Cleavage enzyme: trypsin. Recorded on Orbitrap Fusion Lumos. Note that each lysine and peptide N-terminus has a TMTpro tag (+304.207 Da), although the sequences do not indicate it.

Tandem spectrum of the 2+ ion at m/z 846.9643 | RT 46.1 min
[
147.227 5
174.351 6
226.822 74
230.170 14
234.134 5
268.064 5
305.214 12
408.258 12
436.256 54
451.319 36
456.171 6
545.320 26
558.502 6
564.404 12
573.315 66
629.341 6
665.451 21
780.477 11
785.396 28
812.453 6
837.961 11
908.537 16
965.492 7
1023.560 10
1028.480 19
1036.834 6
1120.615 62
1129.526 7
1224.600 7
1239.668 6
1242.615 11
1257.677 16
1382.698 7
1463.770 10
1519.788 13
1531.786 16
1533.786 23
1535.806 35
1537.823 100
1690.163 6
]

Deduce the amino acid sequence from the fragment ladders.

From precursor m/z 846.9643 and charge 2+, the neutral mass comes to 1691.914 Da.

Start at 19.018 (water plus a proton) and follow the y series from the C-terminus:
y1 451.319: +432.301 = K(+304.21)
y2 564.404: +113.085 = L/I
y3 665.451: +101.047 = T
y4 780.477: +115.026 = D
y5 908.537: +128.060 = Q
y6 1023.560: +115.023 = D
y7 1120.615: +97.055 = P
y8 1257.677: +137.062 = H
Intact peptide (MH+) less the final y ion: 435.24 = M with the terminal +304.21

For the b series, read from the N-terminus and start from a proton (1.007):
b1 436.256: +435.249 = M with the terminal +304.21
b2 573.315: +137.059 = H
b4 785.396: +212.081 = a gap that fits D + P (order open)
b6 1028.480: +243.084 = a gap that fits D + Q, or E + N, or G + W (order open)
b7 1129.526: +101.046 = T
b8 1242.615: +113.089 = L/I
From the last b ion to the whole peptide (MH+, less water): 432.30 = K(+304.21)

Peptide: MHPDQDTLK | calculated mass: 1691.916 Da. These steps cannot tell L from I.

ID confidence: confident, 99%
Peak annotations:
tag ion 305.214
a1 408.258
b1 436.256
y1 451.319
internal PDQD 456.171
a2 545.320
y2 564.404
b2 573.315
y8++ 629.341
y3 665.451
y4 780.477
b4 785.396
parent-H2O++ 837.961
y5 908.537
y6 1023.560
b6 1028.480
y7 1120.615
b7 1129.526
b8-H2O 1224.600
y8-H2O 1239.668
b8 1242.615
y8 1257.677